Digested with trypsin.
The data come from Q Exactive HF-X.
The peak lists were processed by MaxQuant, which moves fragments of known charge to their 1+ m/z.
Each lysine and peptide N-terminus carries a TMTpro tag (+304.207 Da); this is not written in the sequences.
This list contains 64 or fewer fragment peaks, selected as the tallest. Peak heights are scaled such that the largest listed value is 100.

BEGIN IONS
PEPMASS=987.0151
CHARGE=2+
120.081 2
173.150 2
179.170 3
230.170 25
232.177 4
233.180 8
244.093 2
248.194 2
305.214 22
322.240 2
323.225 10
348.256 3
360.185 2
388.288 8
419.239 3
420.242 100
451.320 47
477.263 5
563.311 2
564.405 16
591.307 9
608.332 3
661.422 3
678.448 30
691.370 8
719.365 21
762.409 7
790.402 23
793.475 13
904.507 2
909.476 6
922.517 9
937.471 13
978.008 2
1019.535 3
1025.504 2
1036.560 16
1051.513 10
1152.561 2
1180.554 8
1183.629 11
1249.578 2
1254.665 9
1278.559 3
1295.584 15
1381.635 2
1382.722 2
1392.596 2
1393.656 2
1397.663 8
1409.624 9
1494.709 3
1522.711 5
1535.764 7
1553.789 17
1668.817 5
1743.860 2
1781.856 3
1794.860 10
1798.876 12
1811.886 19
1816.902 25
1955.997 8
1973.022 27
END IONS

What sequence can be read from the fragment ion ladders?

For precursor m/z 987.0151 and charge 2+: neutral mass 1972.016 Da.

y series read C-terminus first; origin at water plus a proton (19.018):
y1 451.320: +432.302 = K(+304.21)
y2 564.405: +113.085 = L/I
y3 678.448: +114.043 = N
y4 793.475: +115.027 = D
y5 922.517: +129.042 = E
y6 1036.560: +114.043 = N
y7 1183.629: +147.069 = F
y8 1254.665: +71.036 = A
y9 1382.722: +128.057 = Q
y11 1553.789: +171.067 = maybe G + N; order not shown
Last y ion to MH+: 419.23 = possibly D, after taking off the terminal +304.21

Starting from a proton (1.007), the b series reads from the N-terminus:
b1 420.242: +419.235 = possibly D, after taking off the terminal +304.21
b2 477.263: +57.021 = G
b3 591.307: +114.044 = N
b4 719.365: +128.058 = Q
b5 790.402: +71.037 = A
b6 937.471: +147.069 = F
b7 1051.513: +114.042 = N
b8 1180.554: +129.041 = E
b9 1295.584: +115.030 = D
b10 1409.624: +114.040 = N
b11 1522.711: +113.087 = L/I
Delta mass, final b ion to full peptide (MH+ minus water): 432.30 = K(+304.21)

Reading, N- to C-terminus: [gap 419.235]GNQAFNEDNLK (unresolved stretches are given as masses). L = Leu or Ile.

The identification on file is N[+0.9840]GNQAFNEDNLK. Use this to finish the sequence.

419.235 = [+304.2071]-N[+0.9840] (calculated 419.234)
The peptide's calculated mass is 1972.015 Da.

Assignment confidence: 99%
Peak labels: 120.081: imm. F, 244.093: internal NE, 305.214: tag ion, 420.242: b1, 451.320: y1, 477.263: b2, 563.311: a3, 564.405: y2, 591.307: b3, 661.422: y3-NH3, 678.448: y3, 691.370: a4, 719.365: b4, 762.409: a5, 790.402: b5, 793.475: y4, 904.507: y5-H2O, 909.476: a6, 922.517: y5, 937.471: b6, 978.008: p-H2O^2, 1019.535: y6-NH3, 1036.560: y6, 1051.513: b7, 1152.561: a8, 1180.554: b8, 1183.629: y7, 1254.665: y8, 1278.559: b9-NH3, 1295.584: b9, 1381.635: a10, 1382.722: y9, 1392.596: b10-NH3, 1409.624: b10, 1494.709: a11, 1522.711: b11, 1553.789: y11, 1973.022: p